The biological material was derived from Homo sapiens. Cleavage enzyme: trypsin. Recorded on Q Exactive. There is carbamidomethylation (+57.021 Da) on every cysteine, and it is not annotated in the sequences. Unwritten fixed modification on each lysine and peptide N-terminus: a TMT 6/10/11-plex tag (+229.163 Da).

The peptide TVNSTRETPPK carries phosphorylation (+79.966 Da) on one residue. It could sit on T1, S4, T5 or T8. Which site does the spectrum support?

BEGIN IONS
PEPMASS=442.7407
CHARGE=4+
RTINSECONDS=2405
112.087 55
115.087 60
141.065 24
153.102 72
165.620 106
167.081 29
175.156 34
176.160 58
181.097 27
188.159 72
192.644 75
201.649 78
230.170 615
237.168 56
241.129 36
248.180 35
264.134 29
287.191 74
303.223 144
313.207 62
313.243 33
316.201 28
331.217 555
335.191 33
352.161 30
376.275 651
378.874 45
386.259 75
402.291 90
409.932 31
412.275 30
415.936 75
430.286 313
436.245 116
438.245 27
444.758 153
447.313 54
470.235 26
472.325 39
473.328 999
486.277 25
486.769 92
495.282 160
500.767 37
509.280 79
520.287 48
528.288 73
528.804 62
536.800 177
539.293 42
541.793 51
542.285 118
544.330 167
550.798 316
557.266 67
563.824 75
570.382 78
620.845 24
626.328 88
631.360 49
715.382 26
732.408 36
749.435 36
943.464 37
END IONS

It is on T8, making the peptide TVNSTRET[Phospho]PPK. The assignment to T8 agrees with b6^2 at 444.758, b7^2 at 509.280 and b5 at 732.408, while the assignment to T5 does not. T8, not S4, is consistent with b6^2 at 444.758, b7^2 at 509.280 and b4 at 631.360. b1 at 331.217, b2 at 430.286 and b3 at 544.330 will fit T8 but will not fit T1.

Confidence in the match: 99%
Fragment matches:
  376.275 y1
  473.328 y2
  237.168 y2^2
  570.382 y3
  331.217 b1
  430.286 b2
  544.330 b3
  631.360 b4
  732.408 b5
  444.758 b6^2
  509.280 b7^2
  563.824 y8-H3PO4^2
  620.845 y9-H3PO4^2
  412.275 b2-H2O
  715.382 b5-NH3
  436.245 b6-NH3^2
  500.767 b7-NH3^2
  550.798 b8-H3PO4^2
  303.223 a1
  402.291 a2
  112.087 imm(R-NH3)
  230.170 tag ion